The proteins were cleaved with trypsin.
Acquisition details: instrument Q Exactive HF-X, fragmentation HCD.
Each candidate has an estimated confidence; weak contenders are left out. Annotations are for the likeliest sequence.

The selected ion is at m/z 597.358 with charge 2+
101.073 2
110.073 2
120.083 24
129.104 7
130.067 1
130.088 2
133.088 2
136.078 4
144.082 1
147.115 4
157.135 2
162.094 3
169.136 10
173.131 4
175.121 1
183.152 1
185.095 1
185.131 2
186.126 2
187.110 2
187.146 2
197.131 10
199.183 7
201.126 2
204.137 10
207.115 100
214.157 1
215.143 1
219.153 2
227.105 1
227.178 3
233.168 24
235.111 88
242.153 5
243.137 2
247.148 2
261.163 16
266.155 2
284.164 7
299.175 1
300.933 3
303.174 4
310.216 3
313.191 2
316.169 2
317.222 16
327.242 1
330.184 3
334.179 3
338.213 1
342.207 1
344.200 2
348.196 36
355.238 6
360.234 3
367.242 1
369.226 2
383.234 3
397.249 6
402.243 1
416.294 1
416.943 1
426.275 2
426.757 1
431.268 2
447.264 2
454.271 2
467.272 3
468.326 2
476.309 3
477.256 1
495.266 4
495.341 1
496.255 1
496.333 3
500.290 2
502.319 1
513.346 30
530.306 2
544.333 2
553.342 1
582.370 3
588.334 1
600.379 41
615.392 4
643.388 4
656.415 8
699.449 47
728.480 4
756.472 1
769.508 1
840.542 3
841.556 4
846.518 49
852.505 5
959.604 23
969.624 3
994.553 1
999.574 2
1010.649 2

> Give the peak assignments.
120.08: imm. F
129.10: y1-H2O+
130.09: y1-NH3+
147.12: y1+
169.14: internal PV-CO
185.10: internal SP
186.13: y2-H2O+
187.11: y2-NH3+
197.13: internal PV
204.14: y2+
207.12: a2+
219.15: internal FV-CO
233.17: internal FL-CO
235.11: b2+
247.15: internal FV
261.16: internal FL
266.16: internal VSP-H2O
284.16: internal VSP
310.22: internal PVL
316.17: internal FVS-H2O
317.22: y3+
330.18: b3-H2O+
334.18: internal FVS
348.20: b3+
360.23: internal LFV
383.23: internal VSPV
397.25: internal SPVL
416.29: y4+
447.26: internal LFVS
467.27: a4+
477.26: b4-H2O+
495.27: b4+
513.35: y5+
582.37: y6-H2O+
600.38: y6+
699.45: y7+
846.52: y8+
959.60: y9+

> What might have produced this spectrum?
{"SFLFVSPVLGK": "99%"}

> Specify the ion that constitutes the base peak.
The ion observed at m/z 207.115 is a2+. It represents the first 2 residues (SF), charge 1+, minus CO.